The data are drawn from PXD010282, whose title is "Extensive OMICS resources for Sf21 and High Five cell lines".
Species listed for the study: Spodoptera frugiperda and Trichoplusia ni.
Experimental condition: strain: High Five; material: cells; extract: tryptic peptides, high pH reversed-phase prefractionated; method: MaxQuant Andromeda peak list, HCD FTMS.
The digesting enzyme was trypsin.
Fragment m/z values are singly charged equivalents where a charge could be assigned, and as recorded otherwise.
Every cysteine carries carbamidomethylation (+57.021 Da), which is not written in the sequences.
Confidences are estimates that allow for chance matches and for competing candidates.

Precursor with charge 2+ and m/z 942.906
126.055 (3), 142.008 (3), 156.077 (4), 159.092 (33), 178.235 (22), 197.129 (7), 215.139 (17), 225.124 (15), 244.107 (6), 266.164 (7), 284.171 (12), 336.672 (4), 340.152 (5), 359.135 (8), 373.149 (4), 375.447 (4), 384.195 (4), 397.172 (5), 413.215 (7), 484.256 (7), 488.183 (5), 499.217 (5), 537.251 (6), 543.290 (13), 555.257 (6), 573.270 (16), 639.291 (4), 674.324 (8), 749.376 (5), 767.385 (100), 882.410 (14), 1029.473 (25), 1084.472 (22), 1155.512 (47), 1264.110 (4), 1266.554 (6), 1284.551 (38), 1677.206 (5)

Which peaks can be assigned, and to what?
| m/z | ion |
|---|---|
| 284.171 | y(2) +HK |
| 413.215 | y(3) +E |
| 484.256 | y(4) +A |
| 767.385 | y(6) +PW |
| 882.410 | y(7) +D |
| 1084.472 | y(9) +SD |
| 1155.512 | y(10) +A |
| 1284.551 | y(11) +E |
| 266.164 | y(2)-H2O |
| 749.376 | y(6)-H2O |
| 1266.554 | y(11)-H2O |
| 225.124 | b(2)-H2O |
| 340.152 | b(3)-H2O |
| 397.172 | b(4)-H2O |
| 215.139 | a(2) |
| 244.107 | internal GW |
| 359.135 | internal DGW |
| 373.149 | internal GWE |
| 159.092 | immonium W |

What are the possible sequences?
ELDGWEASDDPWAEHK, probability 0.99

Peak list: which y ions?
y2, y3, y4, y6, y7, y9, y10 and y11.

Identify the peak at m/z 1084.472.
The peak at m/z 1084.472 is assigned to y(9), which represents the last 9 residues (SDDPWAEHK), charge 1+.